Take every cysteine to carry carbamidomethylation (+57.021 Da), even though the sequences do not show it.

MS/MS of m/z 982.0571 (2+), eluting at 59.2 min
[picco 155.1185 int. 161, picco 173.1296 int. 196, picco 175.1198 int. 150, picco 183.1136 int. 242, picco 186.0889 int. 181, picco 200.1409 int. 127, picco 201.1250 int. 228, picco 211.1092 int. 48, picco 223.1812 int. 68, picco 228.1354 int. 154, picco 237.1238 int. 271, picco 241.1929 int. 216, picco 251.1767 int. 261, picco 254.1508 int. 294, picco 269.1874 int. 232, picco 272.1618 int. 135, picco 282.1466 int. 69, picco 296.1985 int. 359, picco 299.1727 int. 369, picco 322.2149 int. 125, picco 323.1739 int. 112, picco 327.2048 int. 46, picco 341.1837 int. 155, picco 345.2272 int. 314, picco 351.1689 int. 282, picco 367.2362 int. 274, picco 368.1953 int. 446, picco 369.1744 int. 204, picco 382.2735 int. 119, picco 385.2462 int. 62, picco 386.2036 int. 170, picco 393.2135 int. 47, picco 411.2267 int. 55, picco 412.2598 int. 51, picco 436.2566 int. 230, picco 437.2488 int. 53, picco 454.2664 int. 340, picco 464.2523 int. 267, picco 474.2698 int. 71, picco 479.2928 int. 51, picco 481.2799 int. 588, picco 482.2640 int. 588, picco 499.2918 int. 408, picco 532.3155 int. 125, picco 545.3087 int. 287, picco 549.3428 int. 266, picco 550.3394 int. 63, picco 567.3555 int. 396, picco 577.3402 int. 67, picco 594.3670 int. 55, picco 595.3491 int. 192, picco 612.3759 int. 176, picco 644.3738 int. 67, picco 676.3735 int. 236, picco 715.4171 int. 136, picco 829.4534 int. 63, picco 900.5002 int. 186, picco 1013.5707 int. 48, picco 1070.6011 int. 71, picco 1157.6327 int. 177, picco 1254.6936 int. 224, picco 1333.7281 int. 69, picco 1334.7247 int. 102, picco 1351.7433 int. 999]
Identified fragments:
mz,ion
173.1296,a2
175.1198,y1
183.1136,b2-H2O
186.0889,AN internal
200.1409,NL-CO internal
201.1250,b2
228.1354,NL internal
254.1508,SLA-H2O internal
272.1618,SLA internal
282.1466,PPS internal
296.1985,b3-H2O
299.1727,LAN internal
345.2272,y3
367.2362,b4-H2O
385.2462,b4
386.2036,SLAN internal
412.2598,LANL internal
474.2698,y4
481.2799,b5-H2O
482.2640,b5-NH3
499.2918,b5
545.3087,y5
594.3670,b6-H2O
595.3491,b6-NH3
612.3759,b6
644.3738,y6
676.3735,y14++
715.4171,y7
829.4534,y8
900.5002,y9
1013.5707,y10
1070.6011,y11
1157.6327,y12
1254.6936,y13
1333.7281,y14-H2O
1334.7247,y14-NH3
1351.7433,y14
Best hit: ISLANLPPSGLANAVAEGIR
Certainty: 0.99
Mods: none | Chemical formula: C86H147N25O27 | Precursor mass error: +5.0 ppm | Backbone bonds with an ion: 16 of 19 | Protein: Hepatitis A virus cellular receptor 2 (HAVCR2, Q8TDQ0) | Location: 240-259 | Measured neutral mass: 1962.100 Da | Residues whose order the peaks leave open: I1-S2, L3-A4, G18-I19

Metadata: Biological source: Homo sapiens. Peptides were fragmented with HCD.